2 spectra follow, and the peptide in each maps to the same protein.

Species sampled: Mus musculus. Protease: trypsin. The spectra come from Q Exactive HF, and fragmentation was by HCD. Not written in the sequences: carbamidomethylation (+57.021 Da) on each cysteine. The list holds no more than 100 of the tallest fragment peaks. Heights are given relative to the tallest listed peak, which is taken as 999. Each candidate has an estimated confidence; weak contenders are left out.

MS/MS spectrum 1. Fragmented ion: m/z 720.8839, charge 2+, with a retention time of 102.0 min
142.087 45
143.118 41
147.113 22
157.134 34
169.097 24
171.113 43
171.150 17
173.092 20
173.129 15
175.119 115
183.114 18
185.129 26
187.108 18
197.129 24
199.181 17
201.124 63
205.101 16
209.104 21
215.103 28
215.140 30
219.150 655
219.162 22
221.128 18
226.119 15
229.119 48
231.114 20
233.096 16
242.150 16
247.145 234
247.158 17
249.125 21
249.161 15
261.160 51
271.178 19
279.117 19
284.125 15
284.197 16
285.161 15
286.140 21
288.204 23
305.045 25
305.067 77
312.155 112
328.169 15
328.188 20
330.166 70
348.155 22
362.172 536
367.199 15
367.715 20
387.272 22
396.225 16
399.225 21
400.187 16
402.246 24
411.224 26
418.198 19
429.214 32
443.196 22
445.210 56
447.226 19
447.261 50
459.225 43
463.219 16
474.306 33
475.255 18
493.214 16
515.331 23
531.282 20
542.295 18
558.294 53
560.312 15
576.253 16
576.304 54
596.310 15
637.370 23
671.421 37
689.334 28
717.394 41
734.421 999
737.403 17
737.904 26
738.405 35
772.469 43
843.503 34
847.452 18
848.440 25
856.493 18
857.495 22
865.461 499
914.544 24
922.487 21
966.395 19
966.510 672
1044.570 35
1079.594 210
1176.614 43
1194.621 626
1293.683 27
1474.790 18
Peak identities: y1 175.119, y2 288.204, y3 387.272, y4 474.306, y5 637.370, y6 734.421, y6++ 367.715, y7 865.461, y8 966.510, y9 1079.594, y10 1194.621, y11 1293.683, b2 247.145, b3 362.172, b4 475.255, b5 576.304, y2-NH3 271.178, y6-NH3 717.394, y7-H2O 847.452, y7-NH3 848.440, y10-H2O 1176.614, b5-H2O 558.294, b6-H2O 689.334, a2 219.150, a4 447.261, internal SV-H2O 169.097, internal SV 187.108, internal LT-H2O 197.129, internal DL-CO 201.124, internal TM-CO 205.101, internal VD 215.103, internal LT 215.140, internal DL 229.119, internal TM 233.096, internal DLT-H2O 312.155, internal VDL 328.188, internal DLT 330.166, internal PYS 348.155, internal PYSV 447.226, internal TMPY 493.214, internal PYSVI 560.312
Candidate: FVDLTMPYSVIR
How sure: near certain

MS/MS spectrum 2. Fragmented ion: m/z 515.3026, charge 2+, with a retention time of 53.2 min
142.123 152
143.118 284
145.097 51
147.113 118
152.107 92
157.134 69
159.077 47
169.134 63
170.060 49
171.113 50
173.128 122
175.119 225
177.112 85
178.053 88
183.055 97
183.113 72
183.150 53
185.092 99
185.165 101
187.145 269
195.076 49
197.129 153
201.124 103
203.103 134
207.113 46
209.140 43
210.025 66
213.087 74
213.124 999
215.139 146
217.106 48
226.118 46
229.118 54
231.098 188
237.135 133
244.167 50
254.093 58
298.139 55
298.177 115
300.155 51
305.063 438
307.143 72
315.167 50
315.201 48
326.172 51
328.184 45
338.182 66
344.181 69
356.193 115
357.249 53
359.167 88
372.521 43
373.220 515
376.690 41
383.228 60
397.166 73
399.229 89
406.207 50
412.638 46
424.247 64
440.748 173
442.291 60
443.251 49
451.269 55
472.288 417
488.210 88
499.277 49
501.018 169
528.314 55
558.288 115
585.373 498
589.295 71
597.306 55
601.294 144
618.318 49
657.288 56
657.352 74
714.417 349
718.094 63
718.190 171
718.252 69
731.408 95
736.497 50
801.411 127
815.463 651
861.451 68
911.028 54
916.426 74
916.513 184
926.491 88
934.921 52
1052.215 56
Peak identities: y1 175.119, y3 373.220, y4 472.288, y5 585.373, y6 714.417, y7 815.463, y8 916.513, b2 215.139, y3-NH3 356.193, y7-H2O++ 399.229, b2-H2O 197.129, b3-H2O 298.177, a2 187.145, internal TEL-H2O 326.172, internal TEL 344.181, internal TELV 443.251
Candidate: LTTELVPTR
How sure: near certain

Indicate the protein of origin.
Alpha-2-macroglobulin-P (A2m, Q6GQT1).

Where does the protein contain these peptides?
FVDLTMPYSVIR (793-804), LTTELVPTR (1217-1225).

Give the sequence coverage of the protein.
Residues covered: 21; residues in the protein: 1474; coverage: 1%.